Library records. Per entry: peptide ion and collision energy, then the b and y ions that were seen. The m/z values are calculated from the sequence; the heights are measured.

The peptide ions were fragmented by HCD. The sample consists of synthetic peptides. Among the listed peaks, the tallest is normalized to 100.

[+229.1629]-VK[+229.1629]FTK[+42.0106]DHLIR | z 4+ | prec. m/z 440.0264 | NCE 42
* 175.119,82 [y1]
* 269.677,31 [y4²⁺]
* 288.203,58 [y2]
* 327.190,2 [y5²⁺]
* 329.239,20 [b1]
* 343.752,34 [b2²⁺]
* 401.287,100 [y3]
* 412.243,3 [y6²⁺]
* 417.286,17 [b3²⁺]
* 452.940,6 [b7³⁺]
* 467.810,29 [b4²⁺]
* 538.346,64 [y4]
* 552.863,12 [b5²⁺]
* 610.376,57 [b6²⁺]
* 653.373,27 [y5]
* 823.478,12 [y6]
* 924.526,8 [y7]
* 1071.595,4 [y8]

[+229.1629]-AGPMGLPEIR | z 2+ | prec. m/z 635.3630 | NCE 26
* 175.119,28 [y1]
* 288.203,100 [y2]
* 301.207,21 [b1]
* 358.229,13 [b2]
* 514.298,8 [y4]
* 586.322,6 [b4]
* 627.382,3 [y5]
* 643.344,11 [b5]
* 684.404,5 [y6]
* 756.428,48 [b6]
* 815.444,2 [y7]
* 912.497,12 [y8]
* 969.519,26 [y9]
* 982.523,91 [b8]
* 1095.607,18 [b9]

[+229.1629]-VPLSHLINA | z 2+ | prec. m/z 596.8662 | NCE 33
* 204.098,5 [y2]
* 317.182,3 [y3]
* 329.239,8 [b1]
* 382.237,100 [b5²⁺]
* 430.266,1 [y4]
* 438.779,73 [b6²⁺]
* 495.321,17 [b7²⁺]
* 539.375,3 [b3]
* 552.342,14 [b8²⁺]
* 567.325,1 [y5]
* 626.407,20 [b4]
* 763.466,12 [b5]
* 864.494,2 [y8]
* 876.550,5 [b6]

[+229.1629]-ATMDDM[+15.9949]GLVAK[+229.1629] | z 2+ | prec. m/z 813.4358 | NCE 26
* 301.207,39 [b1]
* 376.276,56 [y1]
* 402.255,24 [b2]
* 447.313,65 [y2]
* 533.295,20 [b3]
* 546.381,32 [y3]
* 648.322,82 [b4]
* 659.465,6 [y4]
* 663.336,2 [y10²⁺]
* 716.487,21 [y5]
* 763.349,100 [b5]
* 863.522,47 [y6]
* 910.385,7 [b6]
* 967.406,8 [b7]
* 978.549,36 [y7]
* 1080.490,15 [b8]
* 1093.576,10 [y8]
* 1179.559,23 [b9]
* 1224.617,8 [y9]
* 1250.596,17 [b10]
* 1325.664,15 [y10]

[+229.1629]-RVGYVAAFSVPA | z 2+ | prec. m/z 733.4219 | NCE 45
* 187.108,100 [y2]
* 386.271,11 [b1]
* 438.269,42 [b6²⁺]
* 473.787,30 [b7²⁺]
* 485.340,2 [b2]
* 542.361,2 [b3]
* 547.321,5 [b8²⁺]
* 590.837,1 [b9²⁺]
* 705.424,8 [b4]
* 804.493,8 [b5]
* 875.530,13 [b6]
* 946.567,13 [b7]
* 1093.636,2 [b8]
* 1180.668,1 [b9]

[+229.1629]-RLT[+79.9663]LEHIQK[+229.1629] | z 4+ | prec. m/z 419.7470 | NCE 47
* 193.639,51 [b1²⁺]
* 250.181,10 [b2²⁺]
* 340.688,7 [b3²⁺]
* 376.276,100 [y1]
* 377.742,3 [y4²⁺]
* 386.271,25 [b1]
* 461.752,5 [b5²⁺]
* 499.355,5 [b2]
* 504.334,76 [y2]
* 617.418,13 [y3]